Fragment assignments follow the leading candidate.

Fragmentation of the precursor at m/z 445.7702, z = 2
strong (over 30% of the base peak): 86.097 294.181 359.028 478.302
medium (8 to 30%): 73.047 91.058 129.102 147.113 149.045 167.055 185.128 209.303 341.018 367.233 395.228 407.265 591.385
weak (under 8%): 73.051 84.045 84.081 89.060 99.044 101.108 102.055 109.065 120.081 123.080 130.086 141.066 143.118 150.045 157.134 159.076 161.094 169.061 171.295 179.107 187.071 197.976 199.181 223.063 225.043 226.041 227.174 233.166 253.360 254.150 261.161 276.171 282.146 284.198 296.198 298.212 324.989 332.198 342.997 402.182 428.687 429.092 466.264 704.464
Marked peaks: 84.081 immonium K-NH3, 86.097 immonium L/I, 101.108 immonium K, 120.081 immonium F, 129.102 y1-H2O, 130.086 y1-NH3, 143.118 a2, 147.113 y1, 157.134 LA-CO internal, 185.128 LA internal, 233.166 IF-CO internal, 261.161 IF internal, 276.171 y2-H2O, 282.146 b3-H2O, 294.181 y2, 296.198 y5++, 298.212 LAI internal, 332.198 AIF internal, 395.228 b4-H2O, 407.265 y3, 466.264 b5-H2O, 478.302 y4, 591.385 y5
Interpretation: GIQ[Deamidated]LAIFK
Confidence: 0.85
Next best: GQ[Deamidated]ILAIFK [0.10]
Mods: deamidation on Q3
Calculated monoisotopic mass: 889.5273 Da
Mass error: -1.6 ppm
Measured neutral mass: 889.526 Da

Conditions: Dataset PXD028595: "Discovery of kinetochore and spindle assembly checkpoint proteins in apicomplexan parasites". Taxonomy: Plasmodium berghei anka. Sample details: strain: ANKA; extract: immunoprecipitation (on-bead digest). Acquisition was done on Q Exactive HF.